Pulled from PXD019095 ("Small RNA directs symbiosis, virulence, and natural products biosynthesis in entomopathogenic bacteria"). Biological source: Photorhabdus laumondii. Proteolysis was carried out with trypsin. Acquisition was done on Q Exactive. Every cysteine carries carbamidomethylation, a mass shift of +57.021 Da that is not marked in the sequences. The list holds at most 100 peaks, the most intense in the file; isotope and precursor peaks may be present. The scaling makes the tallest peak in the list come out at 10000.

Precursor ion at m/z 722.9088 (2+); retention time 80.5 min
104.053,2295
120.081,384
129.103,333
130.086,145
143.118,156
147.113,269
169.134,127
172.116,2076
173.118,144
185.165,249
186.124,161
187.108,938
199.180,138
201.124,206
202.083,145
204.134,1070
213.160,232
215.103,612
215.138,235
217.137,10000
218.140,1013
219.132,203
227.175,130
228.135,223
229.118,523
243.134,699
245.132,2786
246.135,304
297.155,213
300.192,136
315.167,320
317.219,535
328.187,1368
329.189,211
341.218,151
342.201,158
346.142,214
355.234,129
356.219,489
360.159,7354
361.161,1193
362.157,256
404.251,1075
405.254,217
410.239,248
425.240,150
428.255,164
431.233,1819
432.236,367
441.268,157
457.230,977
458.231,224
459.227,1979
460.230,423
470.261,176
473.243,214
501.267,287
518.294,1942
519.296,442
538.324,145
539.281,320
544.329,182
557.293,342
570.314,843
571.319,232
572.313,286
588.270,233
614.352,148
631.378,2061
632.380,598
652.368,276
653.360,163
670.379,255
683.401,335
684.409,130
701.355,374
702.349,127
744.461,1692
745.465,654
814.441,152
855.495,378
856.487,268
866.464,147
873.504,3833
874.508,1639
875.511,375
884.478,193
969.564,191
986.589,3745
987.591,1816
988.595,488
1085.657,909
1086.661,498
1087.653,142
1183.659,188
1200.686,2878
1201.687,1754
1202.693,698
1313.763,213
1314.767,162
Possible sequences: {"MIDVIEIINSLGK": "99%"}
Modifications: none; Chemical formula: C64H113N15O20S; Monoisotopic mass: 1443.8007 Da; Precursor mass error: +1.6 ppm; Protein: Pyocin immunity protein (GPY51_13245, A0A6L9JK85); Observed mass: 1443.803 Da; Order not fixed by the main ion series: none
Matched peaks: imm. M = 104.053, y1-H2O+ = 129.103, y1-NH3+ = 130.086, y1+ = 147.113, int(VI-CO) = 185.165, y2-H2O+ = 186.124, y2-NH3+ = 187.108, int(II-CO) = 199.180, int(SL) = 201.124, int(NS) = 202.083, y2+ = 204.134, int(VI) = 213.160, int(DV) = 215.103, int(IE-CO) = 215.138, a2+ = 217.137, a2+ iso1 = 218.140, int(II) = 227.175, int(IN) = 228.135, int(ID) = 229.118, int(IE) = 243.134, b2+ = 245.132, b2+ iso1 = 246.135, int(INS-H2O) = 297.155, y3-NH3+ = 300.192, int(INS) = 315.167, y3+ = 317.219, int(IDV) = 328.187, int(IDV) iso1 = 329.189, int(IIN) = 341.218, int(VIE) = 342.201, int(IEI) = 356.219, b3+ = 360.159, b3+ iso1 = 361.161, y4+ = 404.251, y4+ iso1 = 405.254, y8-H2O++ = 428.255, a4+ = 431.233, a4+ iso1 = 432.236, int(IDVI) = 441.268, int(DVIE) = 457.230, int(DVIE) iso1 = 458.231, b4+ = 459.227, b4+ iso1 = 460.230, int(EIIN) = 470.261, y5-NH3+ = 501.267, y5+ = 518.294, y5+ iso1 = 519.296, b5+ = 572.313, y6-NH3+ = 614.352, y6+ = 631.378, y6+ iso1 = 632.380, b6+ = 701.355, b6+ iso1 = 702.349, y7+ = 744.461, y7+ iso1 = 745.465, b7+ = 814.441, y8-H2O+ = 855.495, y8-H2O+ iso1 = 856.487, y8+ = 873.504, y8+ iso1 = 874.508, y8+ iso2 = 875.511, y9-NH3+ = 969.564, y9+ = 986.589, y9+ iso1 = 987.591, y9+ iso2 = 988.595, y10+ = 1085.657, y10+ iso1 = 1086.661, y10+ iso2 = 1087.653, y11-NH3+ = 1183.659, y11+ = 1200.686, y11+ iso1 = 1201.687, y11+ iso2 = 1202.693, y12+ = 1313.763, y12+ iso1 = 1314.767